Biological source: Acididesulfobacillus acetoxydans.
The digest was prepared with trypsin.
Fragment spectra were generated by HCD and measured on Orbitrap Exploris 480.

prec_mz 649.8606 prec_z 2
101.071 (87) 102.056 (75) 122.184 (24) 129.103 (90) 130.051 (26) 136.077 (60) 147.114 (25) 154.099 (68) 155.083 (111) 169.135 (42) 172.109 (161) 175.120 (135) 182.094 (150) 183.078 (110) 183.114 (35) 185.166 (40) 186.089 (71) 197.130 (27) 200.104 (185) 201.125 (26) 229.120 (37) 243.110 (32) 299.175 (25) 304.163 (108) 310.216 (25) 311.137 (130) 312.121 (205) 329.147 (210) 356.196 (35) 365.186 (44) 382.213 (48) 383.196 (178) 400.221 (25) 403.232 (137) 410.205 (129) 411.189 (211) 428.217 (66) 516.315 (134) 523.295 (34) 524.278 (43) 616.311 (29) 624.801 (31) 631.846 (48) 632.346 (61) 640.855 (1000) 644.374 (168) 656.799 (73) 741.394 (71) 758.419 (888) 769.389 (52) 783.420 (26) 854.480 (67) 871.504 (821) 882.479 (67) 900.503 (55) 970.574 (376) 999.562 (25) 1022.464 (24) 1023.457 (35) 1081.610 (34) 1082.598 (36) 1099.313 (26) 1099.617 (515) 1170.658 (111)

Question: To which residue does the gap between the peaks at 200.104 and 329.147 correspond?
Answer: Observed 129.043, residue mass 129.043, matched to glutamate (E).

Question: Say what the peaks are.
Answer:
175.120,y1 +R
304.163,y2 +E
403.232,y3 +V
516.315,y4 +L
644.374,y5 +Q
758.419,y6 +N
871.504,y7 +I
970.574,y8 +V
1099.617,y9 +E
1170.658,y10 +A
200.104,b2 +QA
329.147,b3 +E
428.217,b4 +V
741.394,y6-NH3
854.480,y7-NH3
1081.610,y9-H2O
1082.598,y9-NH3
182.094,b2-H2O
183.078,b2-NH3
311.137,b3-H2O
312.121,b3-NH3
410.205,b4-H2O
411.189,b4-NH3
523.295,b5-H2O
524.278,b5-NH3
101.071,a1
172.109,a2
400.221,a4
640.855,p-H2O++
201.125,internal EV-CO
229.120,internal EV
243.110,internal NQ
356.196,internal INQ
102.056,immonium E

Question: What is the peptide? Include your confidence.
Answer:
- QAEVINQLVER | 99%

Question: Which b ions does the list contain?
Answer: b2, b3 and b4.